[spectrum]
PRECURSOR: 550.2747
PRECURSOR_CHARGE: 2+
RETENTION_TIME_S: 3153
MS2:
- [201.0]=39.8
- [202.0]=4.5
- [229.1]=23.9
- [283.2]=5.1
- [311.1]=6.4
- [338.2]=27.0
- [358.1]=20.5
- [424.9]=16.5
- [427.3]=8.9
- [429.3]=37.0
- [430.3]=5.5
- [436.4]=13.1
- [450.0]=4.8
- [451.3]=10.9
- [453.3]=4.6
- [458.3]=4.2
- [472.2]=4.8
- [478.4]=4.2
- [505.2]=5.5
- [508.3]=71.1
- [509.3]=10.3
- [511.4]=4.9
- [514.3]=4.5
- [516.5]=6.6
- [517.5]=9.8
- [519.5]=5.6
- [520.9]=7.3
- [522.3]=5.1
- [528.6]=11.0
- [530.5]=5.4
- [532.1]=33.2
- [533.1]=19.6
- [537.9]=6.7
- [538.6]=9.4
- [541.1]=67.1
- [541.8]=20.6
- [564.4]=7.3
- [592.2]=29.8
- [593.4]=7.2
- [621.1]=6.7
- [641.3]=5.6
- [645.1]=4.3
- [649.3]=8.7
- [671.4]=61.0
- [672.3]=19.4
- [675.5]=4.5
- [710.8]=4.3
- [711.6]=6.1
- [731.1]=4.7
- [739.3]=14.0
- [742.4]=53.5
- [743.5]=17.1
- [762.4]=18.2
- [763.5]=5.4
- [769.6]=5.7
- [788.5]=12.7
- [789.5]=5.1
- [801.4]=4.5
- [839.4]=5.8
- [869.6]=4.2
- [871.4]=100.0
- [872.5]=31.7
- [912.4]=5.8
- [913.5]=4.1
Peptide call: DIEAYGLYR - 0.99
Modified residues: none
Bond coverage: 6 of 8
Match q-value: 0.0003
Neutral mass: 1098.535 Da
Order not shown by the fragments: D1-I2, Y8-R9
Fragment ions: 338.2: y2, 451.3: y3, 508.3: y4, 671.4: y5, 742.4: y6, 871.4: y7, 436.4: y7 2+, 229.1: b2, 358.1: b3, 429.3: b4, 592.2: b5, 649.3: b6, 762.4: b7, 427.3: y7-H2O 2+, 201.0: a2, 541.1: prec-H2O 2+, 430.3: b4 isotope, 509.3: y4 isotope, 593.4: b5 isotope, 672.3: y5 isotope, 743.5: y6 isotope, 763.5: b7 isotope, 872.5: y7 isotope

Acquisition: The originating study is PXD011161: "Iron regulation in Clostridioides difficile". The biological material was derived from Clostridioides difficile 050-P50-2011. The study examines how Clostridioides difficile adapts to iron limitation and what role the ferric uptake regulator Fur plays, using transcriptomics, proteomics and metabolomics. Wild type and a fur mutant were grown in minimal medium with low (0.2 µM) or high (15 µM) iron and harvested in exponential phase. Experimental condition: material: cells (cytoplasmic proteome); genotype: wild type; treatment: low iron; dose: 0.2 µM iron; time: exponential growth phase; medium: Clostridium difficile minimal medium (CDMM). Proteins were subjected to digestion with trypsin. Instrument: LTQ Orbitrap Elite (fragmentation by CID). Low-resolution MS/MS; allow 0.5 m/z on fragment masses.